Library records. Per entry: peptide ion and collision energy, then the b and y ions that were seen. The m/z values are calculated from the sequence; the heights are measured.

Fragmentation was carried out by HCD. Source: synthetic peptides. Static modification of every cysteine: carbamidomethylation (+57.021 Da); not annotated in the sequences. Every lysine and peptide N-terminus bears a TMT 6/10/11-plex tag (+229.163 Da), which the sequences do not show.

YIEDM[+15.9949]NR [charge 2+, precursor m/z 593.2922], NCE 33
175.119	41 [y1]
289.162	11 [y2]
393.234	40 [b1]
436.197	66 [y3]
506.318	26 [b2]
551.224	12 [y4]
635.360	33 [b3]
680.267	4 [y5]
750.387	100 [b4]
793.351	8 [y6]
897.423	6 [b5]
1011.465	5 [b6]

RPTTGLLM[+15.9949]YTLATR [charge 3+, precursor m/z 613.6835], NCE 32
175.119	71 [y1]
193.639	8 [b1²⁺]
276.167	8 [y2]
343.213	8 [b4²⁺]
347.204	23 [y3]
362.703	3 [y6²⁺]
371.724	13 [b5²⁺]
386.271	7 [b1]
428.266	35 [b6²⁺]
436.221	6 [y7²⁺]
460.288	36 [y4]
484.808	94 [b7²⁺]
492.763	12 [y8²⁺]
558.326	71 [b8²⁺]
561.336	55 [y5]
639.858	29 [b9²⁺]
690.381	27 [b10²⁺]
724.399	100 [y6]
742.441	11 [b5]
746.923	23 [b11²⁺]
782.442	35 [b12²⁺]
832.966	23 [b13²⁺]
855.525	33 [b6]
871.434	44 [y7]
968.609	15 [b7]
984.518	16 [y8]

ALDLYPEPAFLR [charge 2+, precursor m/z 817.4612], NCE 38
175.119	34 [y1]
288.203	5 [y2]
301.207	45 [b1]
414.291	17 [b2]
435.271	3 [y3]
506.309	1 [y4]
529.318	100 [b3]
603.361	67 [y5]
642.402	42 [b4]
732.404	1 [y6]
805.466	44 [b5]
829.457	28 [y7]
902.518	2 [b6]
992.520	11 [y8]
1031.561	14 [b7]
1105.604	28 [y9]
1199.651	2 [b9]
1220.631	8 [y10]
1333.715	7 [y11]
1346.719	1 [b10]

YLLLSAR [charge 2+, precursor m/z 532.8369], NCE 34
175.119	100 [y1]
246.156	9 [y2]
333.188	9 [y3]
393.234	46 [b1]
446.272	14 [y4]
506.318	55 [b2]
559.356	28 [y5]
619.402	82 [b3]
672.440	44 [y6]
732.486	58 [b4]
819.518	43 [b5]
890.555	21 [b6]

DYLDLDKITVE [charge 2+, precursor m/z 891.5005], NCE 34
148.060	2 [y1]
247.129	3 [y2]
345.197	95 [b1]
348.177	1 [y3]
508.260	46 [b2]
621.345	28 [b3]
661.374	100 [b7²⁺]
717.916	79 [b8²⁺]
736.371	100 [b4]
768.440	83 [b9²⁺]
817.974	52 [b10²⁺]
818.518	70 [y5]
849.456	14 [b5]
933.545	11 [y6]
964.482	72 [b6]
1046.630	28 [y7]
1161.656	13 [y8]
1274.740	6 [y9]
1321.740	2 [b7]
1434.824	2 [b8]
1437.804	9 [y10]